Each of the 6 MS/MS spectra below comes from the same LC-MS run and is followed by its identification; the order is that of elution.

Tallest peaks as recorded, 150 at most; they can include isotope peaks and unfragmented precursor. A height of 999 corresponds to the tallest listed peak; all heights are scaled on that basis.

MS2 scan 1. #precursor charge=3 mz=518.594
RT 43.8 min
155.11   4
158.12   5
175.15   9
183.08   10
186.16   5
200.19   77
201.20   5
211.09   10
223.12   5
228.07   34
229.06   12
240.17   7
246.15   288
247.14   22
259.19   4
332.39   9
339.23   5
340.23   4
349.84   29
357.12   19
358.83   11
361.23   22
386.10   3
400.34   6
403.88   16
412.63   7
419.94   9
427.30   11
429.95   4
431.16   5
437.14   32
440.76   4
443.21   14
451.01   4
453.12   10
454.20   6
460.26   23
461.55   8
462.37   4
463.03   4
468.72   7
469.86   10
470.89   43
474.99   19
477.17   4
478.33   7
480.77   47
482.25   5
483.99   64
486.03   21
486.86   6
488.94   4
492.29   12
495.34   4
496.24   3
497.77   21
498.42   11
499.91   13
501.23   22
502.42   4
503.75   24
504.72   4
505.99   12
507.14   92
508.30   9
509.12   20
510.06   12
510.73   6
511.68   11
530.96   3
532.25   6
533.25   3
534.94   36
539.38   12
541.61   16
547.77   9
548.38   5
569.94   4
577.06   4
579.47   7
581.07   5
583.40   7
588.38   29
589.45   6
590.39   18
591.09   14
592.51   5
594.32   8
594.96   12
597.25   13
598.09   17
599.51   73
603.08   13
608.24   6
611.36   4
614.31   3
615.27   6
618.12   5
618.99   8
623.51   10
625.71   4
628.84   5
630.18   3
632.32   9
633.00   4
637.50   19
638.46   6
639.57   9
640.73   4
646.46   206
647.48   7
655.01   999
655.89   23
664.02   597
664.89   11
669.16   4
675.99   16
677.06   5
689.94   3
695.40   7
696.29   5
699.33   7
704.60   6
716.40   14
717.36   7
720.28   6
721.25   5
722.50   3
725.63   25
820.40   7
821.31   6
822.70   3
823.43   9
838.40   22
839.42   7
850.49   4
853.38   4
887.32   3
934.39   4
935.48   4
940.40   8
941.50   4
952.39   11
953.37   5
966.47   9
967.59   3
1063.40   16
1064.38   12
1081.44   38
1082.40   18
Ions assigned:
ion	m/z
y2	246.15
y3	361.23
y4	460.26
y5	588.38
y8++	470.89
y9++	534.94
y10++	599.51
y11++	664.02
y12+++	480.77
b4	486.03
b7	838.40
b8++	483.99
b11++	655.01
y6-H2O++	349.84
a2	200.19
b4 iso1	486.86
y5 iso1	589.45
b7 iso1	839.42
Top candidate: NIEEKSHQQVDAR (almost certain, 99%)
Mods: none
Theoretical neutral mass: 1552.7594 Da
Bonds covered: 10 of 12
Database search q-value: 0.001
Protein: Sulfurtransferase (KIW84_010268, A0A9D4YKE6)
Protein positions: 254-266
Neutral mass: 1552.760 Da
Residues the ladder does not order: S6-H7, A12-R13

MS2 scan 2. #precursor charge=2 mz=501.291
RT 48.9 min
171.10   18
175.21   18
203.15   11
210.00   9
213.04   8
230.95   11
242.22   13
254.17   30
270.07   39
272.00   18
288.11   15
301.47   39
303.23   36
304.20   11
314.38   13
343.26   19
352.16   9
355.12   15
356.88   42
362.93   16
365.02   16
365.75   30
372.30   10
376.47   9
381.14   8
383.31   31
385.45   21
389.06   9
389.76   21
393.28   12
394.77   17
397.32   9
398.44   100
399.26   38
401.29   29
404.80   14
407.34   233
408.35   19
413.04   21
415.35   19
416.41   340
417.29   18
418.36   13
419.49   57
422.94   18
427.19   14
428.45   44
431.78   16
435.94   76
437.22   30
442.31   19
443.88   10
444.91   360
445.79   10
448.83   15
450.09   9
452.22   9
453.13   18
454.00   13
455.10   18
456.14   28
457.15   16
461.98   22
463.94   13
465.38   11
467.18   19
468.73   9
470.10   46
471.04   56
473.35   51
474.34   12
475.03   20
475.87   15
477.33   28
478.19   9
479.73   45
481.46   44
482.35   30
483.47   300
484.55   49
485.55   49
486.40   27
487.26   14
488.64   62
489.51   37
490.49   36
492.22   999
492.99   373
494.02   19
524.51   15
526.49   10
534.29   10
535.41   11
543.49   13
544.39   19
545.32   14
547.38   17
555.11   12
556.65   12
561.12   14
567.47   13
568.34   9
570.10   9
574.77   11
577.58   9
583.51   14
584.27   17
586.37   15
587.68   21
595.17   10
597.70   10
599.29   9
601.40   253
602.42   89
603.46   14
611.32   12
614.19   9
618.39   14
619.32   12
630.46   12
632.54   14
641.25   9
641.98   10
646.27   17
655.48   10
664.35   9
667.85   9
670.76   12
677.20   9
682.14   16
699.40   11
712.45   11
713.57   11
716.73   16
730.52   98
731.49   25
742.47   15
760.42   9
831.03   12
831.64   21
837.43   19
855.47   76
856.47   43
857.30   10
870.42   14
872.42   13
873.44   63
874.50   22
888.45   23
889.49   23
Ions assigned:
ion	m/z
y2	303.23
y3	416.41
y5	601.40
y6	730.52
y7	831.64
y8	888.45
y8++	444.91
b4	401.29
b8	855.47
y3-H2O	398.44
y7-H2O++	407.34
b3-H2O	254.17
b4-H2O	383.31
parent-H2O++	492.22
y3 iso1	417.29
y5 iso1	602.42
y6 iso1	731.49
b8 iso1	856.47
Top candidate: IGTEGQIRK (almost certain, 99%)
Mods: none
Theoretical neutral mass: 1000.5665 Da
Bonds covered: 7 of 8
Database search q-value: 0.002
Protein: Peroxidase (KIW84_075354, A0A9D4VTQ5)
Protein positions: 310-318
Neutral mass: 1000.567 Da
Residues the ladder does not order: G5-Q6

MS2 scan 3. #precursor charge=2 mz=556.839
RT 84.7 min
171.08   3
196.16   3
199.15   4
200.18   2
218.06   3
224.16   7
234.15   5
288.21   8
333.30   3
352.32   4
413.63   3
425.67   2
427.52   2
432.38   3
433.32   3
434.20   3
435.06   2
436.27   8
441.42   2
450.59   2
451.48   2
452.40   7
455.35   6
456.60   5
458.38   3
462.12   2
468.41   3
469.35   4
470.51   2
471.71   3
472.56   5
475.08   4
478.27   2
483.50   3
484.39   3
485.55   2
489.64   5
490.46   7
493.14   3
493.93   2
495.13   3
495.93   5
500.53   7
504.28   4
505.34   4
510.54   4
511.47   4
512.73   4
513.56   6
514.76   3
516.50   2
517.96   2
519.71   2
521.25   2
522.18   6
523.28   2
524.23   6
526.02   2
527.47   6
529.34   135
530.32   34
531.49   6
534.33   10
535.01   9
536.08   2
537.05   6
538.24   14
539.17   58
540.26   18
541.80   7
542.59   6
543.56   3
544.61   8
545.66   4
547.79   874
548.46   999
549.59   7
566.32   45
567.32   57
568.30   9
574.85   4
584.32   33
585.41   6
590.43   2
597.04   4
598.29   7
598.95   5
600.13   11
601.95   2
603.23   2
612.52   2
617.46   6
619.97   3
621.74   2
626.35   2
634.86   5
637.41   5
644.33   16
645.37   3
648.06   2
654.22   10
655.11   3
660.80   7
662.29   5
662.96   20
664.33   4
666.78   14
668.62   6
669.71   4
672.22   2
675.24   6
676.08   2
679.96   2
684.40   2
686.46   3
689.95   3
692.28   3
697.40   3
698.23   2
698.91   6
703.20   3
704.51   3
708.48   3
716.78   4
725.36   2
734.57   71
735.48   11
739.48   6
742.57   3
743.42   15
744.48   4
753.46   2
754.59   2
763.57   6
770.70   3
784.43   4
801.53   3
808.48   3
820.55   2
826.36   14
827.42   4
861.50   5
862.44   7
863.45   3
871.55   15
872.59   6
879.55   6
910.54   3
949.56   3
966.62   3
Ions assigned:
ion	m/z
y5	529.34
b5	584.32
b5-H2O	566.32
b5-NH3	567.32
parent-H2O++	547.79
y5 iso1	530.32
b5-NH3 iso1	568.30
b5 iso1	585.41
Top candidate: QLKVDPVVSK (highly likely, 90%)
Mods: none
Theoretical neutral mass: 1111.6601 Da
Bonds covered: 1 of 9
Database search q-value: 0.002
Neutral mass: 1111.663 Da
Residues the ladder does not order: Q1-D5, P6-K10

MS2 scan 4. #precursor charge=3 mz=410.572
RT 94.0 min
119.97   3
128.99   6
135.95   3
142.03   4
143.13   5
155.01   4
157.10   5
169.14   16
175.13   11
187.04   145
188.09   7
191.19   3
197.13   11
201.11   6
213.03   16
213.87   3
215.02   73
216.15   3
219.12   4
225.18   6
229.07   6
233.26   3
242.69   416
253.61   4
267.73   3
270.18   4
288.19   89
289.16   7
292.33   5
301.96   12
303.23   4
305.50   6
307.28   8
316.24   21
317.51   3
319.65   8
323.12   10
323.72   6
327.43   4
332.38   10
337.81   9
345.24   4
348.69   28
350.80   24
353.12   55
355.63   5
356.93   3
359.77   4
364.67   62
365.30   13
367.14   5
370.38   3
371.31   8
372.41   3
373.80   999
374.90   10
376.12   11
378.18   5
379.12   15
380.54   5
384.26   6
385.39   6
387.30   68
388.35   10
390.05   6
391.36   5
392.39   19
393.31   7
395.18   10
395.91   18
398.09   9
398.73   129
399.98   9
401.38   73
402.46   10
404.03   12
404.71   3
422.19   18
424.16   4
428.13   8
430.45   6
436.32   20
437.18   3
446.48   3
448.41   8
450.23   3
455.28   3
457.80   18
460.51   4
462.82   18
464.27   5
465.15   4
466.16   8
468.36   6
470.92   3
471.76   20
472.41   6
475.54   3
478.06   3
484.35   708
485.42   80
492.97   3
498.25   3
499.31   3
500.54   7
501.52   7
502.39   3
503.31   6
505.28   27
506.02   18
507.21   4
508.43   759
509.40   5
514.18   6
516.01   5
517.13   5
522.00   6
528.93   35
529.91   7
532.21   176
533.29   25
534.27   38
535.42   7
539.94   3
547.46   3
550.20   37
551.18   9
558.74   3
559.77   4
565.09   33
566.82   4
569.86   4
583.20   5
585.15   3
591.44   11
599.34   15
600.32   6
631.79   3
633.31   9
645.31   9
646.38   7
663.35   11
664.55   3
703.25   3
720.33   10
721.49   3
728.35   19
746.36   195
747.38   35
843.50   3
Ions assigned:
ion	m/z
y2	288.19
y3	387.30
y4	484.35
y4++	242.69
y6++	348.69
y8++	508.43
y9++	565.09
b2	215.02
b4	534.27
b5++	316.24
b6	746.36
b6++	373.80
b3-H2O	353.12
b6-H2O++	364.67
a2	187.04
y3 iso1	388.35
y4 iso1	485.42
b4 iso1	535.42
b6 iso1	747.38
Top candidate: TIRYPDPVIR (almost certain, 99%)
Mods: none
Theoretical neutral mass: 1228.6928 Da
Bonds covered: 7 of 9
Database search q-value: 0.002
Neutral mass: 1228.694 Da
Residues the ladder does not order: R3-Y4, I9-R10

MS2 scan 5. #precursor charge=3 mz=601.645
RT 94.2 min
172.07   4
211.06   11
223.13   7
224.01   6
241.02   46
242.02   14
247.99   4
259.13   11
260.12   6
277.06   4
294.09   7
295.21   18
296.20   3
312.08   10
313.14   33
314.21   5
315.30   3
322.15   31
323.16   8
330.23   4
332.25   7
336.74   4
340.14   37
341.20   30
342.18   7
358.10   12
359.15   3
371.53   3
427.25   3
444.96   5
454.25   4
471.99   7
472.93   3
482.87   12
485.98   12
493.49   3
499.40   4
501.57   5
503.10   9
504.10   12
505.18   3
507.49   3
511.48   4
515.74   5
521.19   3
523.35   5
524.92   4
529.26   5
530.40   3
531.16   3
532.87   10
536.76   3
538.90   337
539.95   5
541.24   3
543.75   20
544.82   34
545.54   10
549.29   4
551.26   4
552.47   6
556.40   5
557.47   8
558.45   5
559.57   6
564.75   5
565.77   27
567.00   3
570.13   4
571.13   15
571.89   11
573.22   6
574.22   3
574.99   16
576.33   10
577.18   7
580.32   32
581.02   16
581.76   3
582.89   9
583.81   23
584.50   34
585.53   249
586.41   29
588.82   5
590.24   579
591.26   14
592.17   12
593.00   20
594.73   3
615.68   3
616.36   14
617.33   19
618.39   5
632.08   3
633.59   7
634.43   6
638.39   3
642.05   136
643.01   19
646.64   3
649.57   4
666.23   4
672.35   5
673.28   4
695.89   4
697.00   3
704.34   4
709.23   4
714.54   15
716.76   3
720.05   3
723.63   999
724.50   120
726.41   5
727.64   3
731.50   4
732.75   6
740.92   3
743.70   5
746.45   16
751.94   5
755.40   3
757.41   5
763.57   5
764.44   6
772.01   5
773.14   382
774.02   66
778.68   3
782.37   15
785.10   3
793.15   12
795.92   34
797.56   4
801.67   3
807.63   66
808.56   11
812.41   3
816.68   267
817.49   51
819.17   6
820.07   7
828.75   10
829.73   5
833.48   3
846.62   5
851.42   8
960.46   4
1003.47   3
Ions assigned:
ion	m/z
y10++	585.53
y11++	642.05
y12++	723.63
y13++	773.14
y14++	816.68
y14+++	544.82
y14-H2O++	807.63
y14-H2O+++	538.90
b3-H2O	241.02
b4-H2O	340.14
Top candidate: GNSVYIPRDEAFGHLK (highly likely, 90%)
Mods: none
Theoretical neutral mass: 1801.9111 Da
Bonds covered: 5 of 15
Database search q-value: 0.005
Protein: Lipoxygenase (KIW84_045830, A0A9D4XK01)
Protein positions: 288-303
Neutral mass: 1801.913 Da
Residues the ladder does not order: G1-N2, P7-K16

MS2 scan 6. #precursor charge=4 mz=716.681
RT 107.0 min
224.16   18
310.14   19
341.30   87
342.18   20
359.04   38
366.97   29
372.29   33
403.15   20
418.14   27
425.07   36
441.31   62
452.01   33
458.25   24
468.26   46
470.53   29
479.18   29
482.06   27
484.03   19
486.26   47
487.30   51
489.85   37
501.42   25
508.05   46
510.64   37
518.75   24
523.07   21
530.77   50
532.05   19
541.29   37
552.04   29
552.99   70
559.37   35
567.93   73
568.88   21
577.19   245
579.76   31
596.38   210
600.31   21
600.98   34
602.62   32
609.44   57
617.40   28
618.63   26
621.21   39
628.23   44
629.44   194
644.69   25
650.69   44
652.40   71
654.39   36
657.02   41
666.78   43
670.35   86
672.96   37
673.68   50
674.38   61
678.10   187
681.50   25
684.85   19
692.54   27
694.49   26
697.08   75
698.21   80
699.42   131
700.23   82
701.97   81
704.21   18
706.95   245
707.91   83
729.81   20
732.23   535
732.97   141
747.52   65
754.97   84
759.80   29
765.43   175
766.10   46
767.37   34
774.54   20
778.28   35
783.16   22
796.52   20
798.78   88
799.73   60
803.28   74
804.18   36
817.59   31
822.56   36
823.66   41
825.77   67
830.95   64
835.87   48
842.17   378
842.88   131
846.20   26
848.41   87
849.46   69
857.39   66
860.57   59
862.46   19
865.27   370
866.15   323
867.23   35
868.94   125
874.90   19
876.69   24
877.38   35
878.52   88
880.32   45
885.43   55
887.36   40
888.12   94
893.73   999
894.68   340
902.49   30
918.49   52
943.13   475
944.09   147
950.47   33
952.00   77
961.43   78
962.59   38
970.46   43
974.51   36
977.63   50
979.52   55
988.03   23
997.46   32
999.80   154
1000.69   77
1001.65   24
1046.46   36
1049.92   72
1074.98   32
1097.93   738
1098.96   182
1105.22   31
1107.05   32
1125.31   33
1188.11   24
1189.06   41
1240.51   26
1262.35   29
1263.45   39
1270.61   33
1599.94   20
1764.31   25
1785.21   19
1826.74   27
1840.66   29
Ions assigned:
ion	m/z
y16++	865.27
y16+++	577.19
y19++	999.80
y21++	1097.93
y21+++	732.23
y23+++	798.78
y24+++	842.17
b7	670.35
b5-H2O	452.01
b6-H2O	552.99
b17++ or b9-H2O	848.41
y25-H2O+++ or y25-NH3+++	868.94
y17++ or y26+++	893.73
y9 or y18++	943.13
Top candidate: ALGVETVPVLVGPVSYLLLSKPAKGVEK (highly likely, 90%)
Mods: none
Theoretical neutral mass: 2862.6834 Da
Bonds covered: 5 of 27
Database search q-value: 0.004
Neutral mass: 2862.695 Da
Residues the ladder does not order: A1-V4, T6-V7, P8-V9, L10-G12, P13-K28

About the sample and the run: Sample origin: Lathyrus oleraceus. The study compares root proteome responses of a highly symbiotically responsive pea genotype (k-8274) and a low-responsive genotype (k-3358) grown in non-sterile soil. Plants were left uninoculated, given mineral nitrogen, inoculated with rhizobia, or co-inoculated with rhizobia and arbuscular mycorrhizal fungi, and roots were harvested after four weeks. This deposit holds only a subset of runs (control and rhizobia plus AMF). Experimental condition: strain: k-8274 (cv. Vendevil, highly responsive); material: root; treatment: Rhizobium leguminosarum bv. viciae RCAM 1026 + arbuscular mycorrhizal fungi; time: 4 weeks growth; medium: non-sterile soil. Digested with trypsin. Instrument: LTQ Orbitrap (fragmentation by CID). The fragment scans are low resolution (about ±0.5 m/z).